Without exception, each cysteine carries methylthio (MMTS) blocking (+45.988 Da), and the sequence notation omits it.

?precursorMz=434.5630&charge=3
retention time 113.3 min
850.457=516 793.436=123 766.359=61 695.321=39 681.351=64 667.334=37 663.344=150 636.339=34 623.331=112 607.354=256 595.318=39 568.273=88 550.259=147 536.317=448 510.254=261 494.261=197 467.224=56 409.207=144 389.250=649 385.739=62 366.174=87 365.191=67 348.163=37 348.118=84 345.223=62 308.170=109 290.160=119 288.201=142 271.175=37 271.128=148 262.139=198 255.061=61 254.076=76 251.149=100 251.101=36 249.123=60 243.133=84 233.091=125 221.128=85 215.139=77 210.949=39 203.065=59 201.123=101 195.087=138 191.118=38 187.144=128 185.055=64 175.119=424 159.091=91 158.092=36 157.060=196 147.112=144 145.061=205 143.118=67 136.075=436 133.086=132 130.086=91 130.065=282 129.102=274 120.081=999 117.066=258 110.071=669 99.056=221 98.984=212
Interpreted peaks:
- imm(H), 110.071
- a2, 117.066
- imm(F), 120.081
- b2, 145.061
- y1-NH3, 158.092
- imm(W), 159.091
- y1, 175.119
- internal TI-CO, 187.144
- internal HG, 195.087
- internal TI, 215.139
- internal FT-CO, 221.128
- internal FT, 249.123
- internal LH, 251.149
- y2-NH3, 271.175
- y2, 288.201
- internal GLH, 308.170
- b7^2, 348.163
- internal GLHG, 365.191
- y3, 389.250
- y8^2, 494.261
- y4, 536.317
- y5, 607.354
- a7, 667.334
- b7, 695.321
- b8, 766.359
- y6, 793.436
- y7, 850.457
Peptide matches:
1. GSGLHGWAFTIR (99%)
Modified residues: none; Error: -0.4 ppm; Intensity explained: 57%; Backbone bonds with an ion: 9 of 11; From protein: Elongation factor 2 (EFT1, P32324); Residues: 212-223; Taxon: Saccharomyces cerevisiae; Order taken from the database: G1-S2, G3-L4

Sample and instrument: The sample was taken from Saccharomyces cerevisiae. The sample: material: whole cell lysate, affinity pulldown eluate; medium: YPD; time: mid-exponential phase. The digestion used trypsin. Measurements were performed with Q Exactive as the instrument.